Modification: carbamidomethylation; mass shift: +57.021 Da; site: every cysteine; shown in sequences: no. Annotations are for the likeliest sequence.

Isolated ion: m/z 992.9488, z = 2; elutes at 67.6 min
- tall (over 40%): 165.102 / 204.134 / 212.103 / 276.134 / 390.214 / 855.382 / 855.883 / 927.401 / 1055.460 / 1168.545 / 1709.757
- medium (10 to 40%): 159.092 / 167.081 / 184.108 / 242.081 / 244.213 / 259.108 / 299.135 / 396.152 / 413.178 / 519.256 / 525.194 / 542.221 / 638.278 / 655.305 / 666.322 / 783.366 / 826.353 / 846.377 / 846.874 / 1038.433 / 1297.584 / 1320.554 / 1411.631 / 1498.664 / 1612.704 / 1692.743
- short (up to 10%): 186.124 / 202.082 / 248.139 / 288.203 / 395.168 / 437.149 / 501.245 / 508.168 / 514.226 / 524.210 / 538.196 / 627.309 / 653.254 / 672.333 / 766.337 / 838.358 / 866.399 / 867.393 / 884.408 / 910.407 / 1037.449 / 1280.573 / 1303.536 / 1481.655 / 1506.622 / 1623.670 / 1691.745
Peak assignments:
m/z 1709.757: y14
m/z 276.134: b2
m/z 927.401: y7
m/z 204.134: y2
m/z 390.214: y3
m/z 212.103: int PN
m/z 855.883: y14(2+)+i
m/z 1055.460: y8
m/z 855.382: y14(2+)
m/z 1168.545: y9
m/z 1498.664: y12
m/z 259.108: b2-NH3
m/z 826.353: y6
m/z 542.221: int PNSNE
m/z 299.135: int PNS
m/z 519.256: y4
m/z 846.874: y14-NH3(2+)
m/z 666.322: y5
m/z 1297.584: y10
m/z 1038.433: y8-NH3
m/z 159.092: immonium W
m/z 1411.631: y11
m/z 655.305: int PNSNEL
m/z 184.108: int PN-CO
m/z 1692.743: y14-NH3
m/z 413.178: int PNSN
m/z 1612.704: y13
m/z 846.377: y14-H2O(2+)
m/z 501.245: y4-H2O
m/z 1037.449: y8-H2O
m/z 186.124: y2-H2O
m/z 538.196: int TCFE
m/z 202.082: int NS
m/z 910.407: y15-H2O(2+)
m/z 1691.745: y14-H2O
m/z 248.139: a2
m/z 437.149: int CFE
Putative peptide: FQPNSNELQTCFEWGK (99%)
Theoretical neutral mass: 1983.8785 Da
Error: +2.3 ppm
Explained intensity: 77%
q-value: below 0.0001
Organism: Entamoeba histolytica
Residues the ladder does not order: F1-Q2, G15-K16

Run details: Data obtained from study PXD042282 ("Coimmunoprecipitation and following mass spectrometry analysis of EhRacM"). Biological source: Entamoeba histolytica HM-1:IMSS. Conditions of this sample: strain: HM-1:IMSS; material: trophozoites; genotype: empty vector (pEhEx-HA mock); treatment: DSP crosslinking; medium: BIS medium; extract: anti-HA co-immunoprecipitation eluate. Proteins were proteolysed with trypsin. The measurements were made on Orbitrap Fusion Lumos.